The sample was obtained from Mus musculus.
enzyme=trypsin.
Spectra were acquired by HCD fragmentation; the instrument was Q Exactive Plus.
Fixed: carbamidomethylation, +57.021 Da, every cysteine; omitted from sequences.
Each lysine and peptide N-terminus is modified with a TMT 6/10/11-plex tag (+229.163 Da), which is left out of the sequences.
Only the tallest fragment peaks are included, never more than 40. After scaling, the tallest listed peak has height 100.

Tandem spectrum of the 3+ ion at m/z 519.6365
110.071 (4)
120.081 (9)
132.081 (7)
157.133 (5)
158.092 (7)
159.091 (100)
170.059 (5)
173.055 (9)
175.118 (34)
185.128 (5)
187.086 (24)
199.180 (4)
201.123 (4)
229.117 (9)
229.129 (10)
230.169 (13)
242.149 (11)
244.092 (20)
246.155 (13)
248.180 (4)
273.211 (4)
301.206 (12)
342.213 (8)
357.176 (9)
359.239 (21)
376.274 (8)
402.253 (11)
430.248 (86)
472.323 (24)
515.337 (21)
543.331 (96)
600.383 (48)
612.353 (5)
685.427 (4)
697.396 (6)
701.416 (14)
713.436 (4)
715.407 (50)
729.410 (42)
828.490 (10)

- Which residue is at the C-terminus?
  Residue: arginine (R).

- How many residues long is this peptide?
  12 residues.

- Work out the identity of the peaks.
  175.118 is y(1), 246.155 is y(2), 359.239 is y(3), 472.323 is y(4), 600.383 is y(6), 715.407 is y(7), 828.490 is y(8), 301.206 is b(1), 430.248 is b(2), 543.331 is b(3), 729.410 is b(4), 158.092 is y(1)-NH3, 229.129 is y(2)-NH3, 342.213 is y(3)-NH3, 697.396 is y(7)-H2O, 273.211 is a(1), 402.253 is a(2), 515.337 is a(3), 701.416 is a(4), 157.133 is int(AL-CO), 173.055 is int(DG), 185.128 is int(AL), 201.123 is int(LD-CO), 229.117 is int(LD), 242.149 is int(GAL), 244.092 is int(DGA), 357.176 is int(LDGA), 159.091 is Imm-W, 230.169 is whole tag

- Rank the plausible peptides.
  AELWLDGALLAR
Reliability: firm, 99%